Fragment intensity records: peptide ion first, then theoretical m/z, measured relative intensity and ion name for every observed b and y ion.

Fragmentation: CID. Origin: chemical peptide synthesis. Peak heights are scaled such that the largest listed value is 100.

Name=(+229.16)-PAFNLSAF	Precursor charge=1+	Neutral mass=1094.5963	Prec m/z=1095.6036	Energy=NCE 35
398.26, 13 <b2+>
545.33, 25 <b3+>
659.37, 65 <b4+>
772.46, 72 <b5+>
859.49, 84 <b6+>
930.52, 100 <b7+>

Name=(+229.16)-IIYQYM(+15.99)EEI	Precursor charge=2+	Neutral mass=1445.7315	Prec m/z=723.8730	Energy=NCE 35
261.14, 9 <y2+>
343.25, 36 <b1+>
390.19, 9 <y3+>
456.34, 68 <b2+>
537.22, 32 <y4+>
619.40, 32 <b3+>
700.29, 100 <y5+>
747.46, 55 <b4+>
828.34, 18 <y6+>
910.52, 55 <b5+>
991.41, 36 <y7+>
1057.56, 77 <b6+>
1104.49, 14 <y8+>
1186.60, 27 <b7+>
1315.64, 9 <b8+>

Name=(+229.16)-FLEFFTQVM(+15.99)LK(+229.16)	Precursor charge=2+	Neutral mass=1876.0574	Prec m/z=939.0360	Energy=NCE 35
376.28, 60 <y1+>
377.24, 47 <b1+>
432.26, 7 <y5++>
489.36, 47 <y2+>
490.32, 67 <b2+>
619.37, 100 <b3+>
636.40, 33 <y3+>
735.46, 33 <y4+>
750.92, 20 <y10++>
766.43, 73 <b4+>
863.52, 53 <y5+>
913.50, 73 <b5+>
964.57, 47 <y6+>
1014.55, 40 <b6+>
1111.64, 27 <y7+>
1142.61, 27 <b7+>
1241.68, 60 <b8+>
1258.71, 53 <y8+>
1387.75, 73 <y9+>
1388.71, 53 <b9+>
1500.83, 20 <y10+>
1501.80, 60 <b10+>

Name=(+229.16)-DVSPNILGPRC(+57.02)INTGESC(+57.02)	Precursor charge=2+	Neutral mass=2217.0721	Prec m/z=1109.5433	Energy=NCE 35
345.20, 23 <b1+>
444.27, 15 <b2+>
531.30, 29 <b3+>
553.19, 2 <y5+>
639.87, 3 <b10++>
667.24, 1 <y6+>
719.89, 4 <b11++>
742.39, 21 <b5+>
776.43, 4 <b12++>
833.45, 22 <b13++>
855.48, 33 <b6+>
883.97, 14 <b14++>
912.49, 17 <b15++>
937.45, 1 <y17++>
940.35, 6 <y8+>
968.56, 54 <b7+>
977.01, 100 <b16++>
1020.52, 45 <b17++>
1025.58, 17 <b8+>
1096.45, 1 <y9+>
1193.50, 18 <y10+>
1250.53, 48 <y11+>
1278.74, 3 <b10+>
1363.61, 27 <y12+>
1476.69, 9 <y13+>
1551.85, 4 <b12+>
1590.74, 4 <y14+>
1665.89, 3 <b13+>
1687.79, 38 <y15+>
1774.82, 22 <y16+>
1873.89, 22 <y17+>
1953.01, 1 <b16+>

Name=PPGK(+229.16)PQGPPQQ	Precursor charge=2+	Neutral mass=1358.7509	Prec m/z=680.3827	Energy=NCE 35
252.13, 2 <b3+>
353.73, 2 <b5++>
372.19, 8 <y3+>
417.76, 2 <b6++>
446.27, 4 <b7++>
469.24, 33 <y4+>
494.79, 10 <b8++>
526.26, 19 <y5+>
543.32, 13 <b9++>
554.82, 4 <y8++>
583.33, 12 <y9++>
607.35, 96 <b10++>
609.39, 37 <b4+>
631.86, 100 <y10++>
654.32, 11 <y6+>
706.44, 4 <b5+>
751.37, 30 <y7+>
834.50, 18 <b6+>
891.52, 25 <b7+>
988.58, 4 <b8+>
1085.63, 3 <b9+>
1108.63, 2 <y8+>
1165.65, 4 <y9+>
1213.69, 5 <b10+>
1262.71, 2 <y10+>

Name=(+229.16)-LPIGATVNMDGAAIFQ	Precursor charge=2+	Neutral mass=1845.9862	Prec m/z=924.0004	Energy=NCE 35
294.14, 8 <y2+>
343.25, 15 <b1+>
407.23, 3 <y3+>
440.31, 2 <b2+>
478.27, 4 <y4+>
549.30, 1 <y5+>
553.39, 11 <b3+>
606.32, 3 <y6+>
610.41, 2 <b4+>
681.45, 11 <b5+>
721.35, 100 <y7+>
782.50, 6 <b6+>
852.39, 7 <y8+>
881.57, 23 <b7+>
966.43, 11 <y9+>
995.61, 5 <b8+>
1065.50, 2 <y10+>
1126.65, 8 <b9+>
1166.55, 4 <y11+>
1237.59, 3 <y12+>
1241.68, 5 <b10+>
1294.61, 8 <y13+>
1298.70, 2 <b11+>
1369.73, 12 <b12+>
1440.77, 13 <b13+>
1504.75, 14 <y15+>
1553.86, 24 <b14+>
1700.92, 3 <b15+>

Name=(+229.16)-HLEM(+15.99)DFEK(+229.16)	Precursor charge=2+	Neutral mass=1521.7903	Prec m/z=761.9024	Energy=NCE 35
367.23, 31 <b1+>
376.28, 28 <y1+>
436.21, 1 <b5++>
480.31, 21 <b2+>
505.32, 7 <y2+>
522.25, 2 <y6++>
574.27, 2 <b7++>
578.79, 1 <y7++>
609.36, 32 <b3+>
652.39, 100 <y3+>
767.41, 5 <y4+>
871.42, 56 <b5+>
914.45, 15 <y5+>
1018.49, 4 <b6+>
1043.49, 17 <y6+>
1147.53, 16 <b7+>
1156.58, 22 <y7+>

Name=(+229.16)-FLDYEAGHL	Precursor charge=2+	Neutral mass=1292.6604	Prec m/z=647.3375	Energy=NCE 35
269.16, 10 <y2+>
326.18, 6 <y3+>
345.17, 1 <y6++>
377.24, 3 <b1+>
397.22, 14 <y4+>
490.32, 5 <b2+>
526.26, 2 <y5+>
581.79, 100 <b8++>
605.35, 42 <b3+>
689.33, 20 <y6+>
768.41, 4 <b4+>
804.35, 2 <y7+>
897.46, 31 <b5+>
917.44, 2 <y8+>
968.49, 17 <b6+>
1025.51, 50 <b7+>

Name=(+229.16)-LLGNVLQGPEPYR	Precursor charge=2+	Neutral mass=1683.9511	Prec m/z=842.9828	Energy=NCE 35
343.25, 52 <b1+>
435.24, 63 <y3+>
456.34, 39 <b2+>
513.36, 17 <b3+>
529.79, 1 <y9++>
564.28, 1 <y4+>
627.40, 69 <b4+>
661.33, 19 <y5+>
671.86, 2 <y12++>
718.35, 61 <y6+>
726.47, 89 <b5+>
846.41, 9 <y7+>
959.49, 55 <y8+>
967.61, 74 <b7+>
1024.64, 30 <b8+>
1058.56, 24 <y9+>
1121.69, 2 <b9+>
1172.61, 20 <y10+>
1229.63, 100 <y11+>
1250.73, 70 <b10+>
1342.71, 94 <y12+>
1510.85, 14 <b12+>

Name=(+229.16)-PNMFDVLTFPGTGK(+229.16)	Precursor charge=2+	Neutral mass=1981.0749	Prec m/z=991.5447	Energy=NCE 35
376.28, 11 <y1+>
433.30, 8 <y2+>
441.27, 7 <b2+>
534.34, 5 <y3+>
572.31, 11 <b3+>
591.37, 6 <y4+>
688.42, 100 <y5+>
719.37, 11 <b4+>
771.42, 1 <y12++>
834.40, 96 <b5+>
835.49, 58 <y6+>
933.47, 32 <b6+>
936.54, 34 <y7+>
1046.55, 37 <b7+>
1049.62, 27 <y8+>
1147.60, 24 <b8+>
1148.69, 51 <y9+>
1263.71, 11 <y10+>
1294.67, 19 <b9+>
1391.72, 1 <b10+>
1410.78, 8 <y11+>
1448.74, 2 <b11+>
1541.82, 3 <y12+>
1549.79, 2 <b12+>
1606.81, 4 <b13+>
1655.87, 1 <y13+>

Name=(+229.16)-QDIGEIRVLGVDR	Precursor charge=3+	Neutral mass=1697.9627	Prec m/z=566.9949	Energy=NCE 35
175.12, 7 <y1+>
358.23, 3 <b1+>
407.75, 1 <y7++>
446.24, 5 <y4+>
464.29, 100 <y8++>
473.26, 36 <b2+>
521.30, 5 <b7++>
557.32, 1 <y10++>
559.32, 4 <y5+>
586.34, 3 <b3+>
613.86, 67 <y11++>
627.37, 3 <b9++>
643.36, 4 <b4+>
655.89, 5 <b10++>
658.39, 7 <y6+>
671.38, 3 <y12++>
705.42, 7 <b11++>
762.93, 70 <b12++>
772.40, 65 <b5+>
885.49, 2 <b6+>

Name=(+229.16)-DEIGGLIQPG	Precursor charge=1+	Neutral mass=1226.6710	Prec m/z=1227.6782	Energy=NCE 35
474.24, 6 <b2+>
587.32, 8 <b3+>
644.35, 6 <b4+>
701.37, 16 <b5+>
814.45, 43 <b6+>
927.53, 57 <b7+>
1055.59, 100 <b8+>
1152.65, 1 <b9+>